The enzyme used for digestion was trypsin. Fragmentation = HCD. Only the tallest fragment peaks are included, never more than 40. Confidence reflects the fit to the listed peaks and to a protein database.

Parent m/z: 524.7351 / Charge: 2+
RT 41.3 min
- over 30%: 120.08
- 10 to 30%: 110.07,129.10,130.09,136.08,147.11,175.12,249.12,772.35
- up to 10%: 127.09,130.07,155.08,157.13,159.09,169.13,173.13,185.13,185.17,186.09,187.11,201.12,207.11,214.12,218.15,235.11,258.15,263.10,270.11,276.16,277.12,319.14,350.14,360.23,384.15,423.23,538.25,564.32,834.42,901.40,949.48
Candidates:
1. FESFDFEK (confidence 99%)
Modified residues: none; Error: +0.7 ppm; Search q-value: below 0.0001
Identified fragments:
- imm F, 120.08
- y1-H2O, 129.10
- y1-NH3, 130.09
- y1, 147.11
- internal SF-CO, 207.11
- internal SF, 235.11
- a2, 249.12
- y2-H2O, 258.15
- internal FD, 263.10
- y2, 276.16
- b2, 277.12
- internal SFD, 350.14
- y3, 423.23
- y4, 538.25
- y6, 772.35
- y7, 901.40